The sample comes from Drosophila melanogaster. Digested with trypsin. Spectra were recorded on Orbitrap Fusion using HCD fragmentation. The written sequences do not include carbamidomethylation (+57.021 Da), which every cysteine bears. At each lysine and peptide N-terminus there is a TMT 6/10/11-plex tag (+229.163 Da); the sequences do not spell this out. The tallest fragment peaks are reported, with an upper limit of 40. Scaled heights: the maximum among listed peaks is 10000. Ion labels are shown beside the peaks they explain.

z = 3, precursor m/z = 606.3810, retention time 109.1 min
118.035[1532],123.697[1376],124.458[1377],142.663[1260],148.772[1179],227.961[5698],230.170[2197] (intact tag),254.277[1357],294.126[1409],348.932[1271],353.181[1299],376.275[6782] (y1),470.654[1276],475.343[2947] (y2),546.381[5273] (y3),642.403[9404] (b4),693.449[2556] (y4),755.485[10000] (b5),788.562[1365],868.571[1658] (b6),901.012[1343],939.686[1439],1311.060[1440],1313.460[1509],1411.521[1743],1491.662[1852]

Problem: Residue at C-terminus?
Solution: Lysine, K.

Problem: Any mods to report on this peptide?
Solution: No, there is none to report.

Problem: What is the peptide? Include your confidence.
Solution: VIAELLQQFAVK - 99%

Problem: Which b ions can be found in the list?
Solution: b4, b5 and b6.

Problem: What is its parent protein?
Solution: Phosphatidylinositol glycan anchor biosynthesis class T (PIG-T, Q9W3G0), residues 68 to 79.

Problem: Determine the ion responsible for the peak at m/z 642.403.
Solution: The identity of the m/z 642.403 peak is b4: the first 4 residues (VIAE), charge 1+.